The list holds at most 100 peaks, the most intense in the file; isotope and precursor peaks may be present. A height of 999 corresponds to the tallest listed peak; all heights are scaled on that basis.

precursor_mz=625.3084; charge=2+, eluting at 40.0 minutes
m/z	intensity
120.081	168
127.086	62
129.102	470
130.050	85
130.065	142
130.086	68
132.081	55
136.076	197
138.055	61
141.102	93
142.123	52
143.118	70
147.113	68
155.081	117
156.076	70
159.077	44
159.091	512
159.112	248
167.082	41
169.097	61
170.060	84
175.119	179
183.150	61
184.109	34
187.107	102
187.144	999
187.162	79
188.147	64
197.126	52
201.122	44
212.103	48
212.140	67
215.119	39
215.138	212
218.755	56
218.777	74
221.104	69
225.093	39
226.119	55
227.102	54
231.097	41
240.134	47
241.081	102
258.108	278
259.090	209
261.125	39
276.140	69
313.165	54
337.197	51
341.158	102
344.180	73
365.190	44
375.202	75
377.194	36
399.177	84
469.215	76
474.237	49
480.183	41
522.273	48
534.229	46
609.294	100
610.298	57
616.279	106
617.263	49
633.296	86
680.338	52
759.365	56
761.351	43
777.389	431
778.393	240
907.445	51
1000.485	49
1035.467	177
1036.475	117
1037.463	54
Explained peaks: y1 175.12 | y3 375.20 | y4 522.27 | y5 609.29 | y6 680.34 | y7 777.39 | y9 1035.47 | b2 215.14 | b3 344.18 | y7-H2O 759.37 | b2-H2O 197.13 | a2 187.14 | PASFA internal 474.24 | F immonium 120.08 | a2 13C 188.15 | y5 13C 610.30 | y7 13C 778.39 | y9 13C 1036.48
Candidate: TIEEPASFAER [almost certain]
Modifications: none
Elemental formula: C54H84N14O20
Mass error: +2.9 ppm
Bond coverage: 8 of 10
Measured neutral mass: 1248.602 Da

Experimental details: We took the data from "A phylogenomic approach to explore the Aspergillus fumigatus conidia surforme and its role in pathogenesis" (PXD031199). Conditions of this sample: material: conidial surface peptides (trypsin shaving); medium: potato dextrose agar. The proteins were cleaved with trypsin. Spectrometer: Q Exactive HF.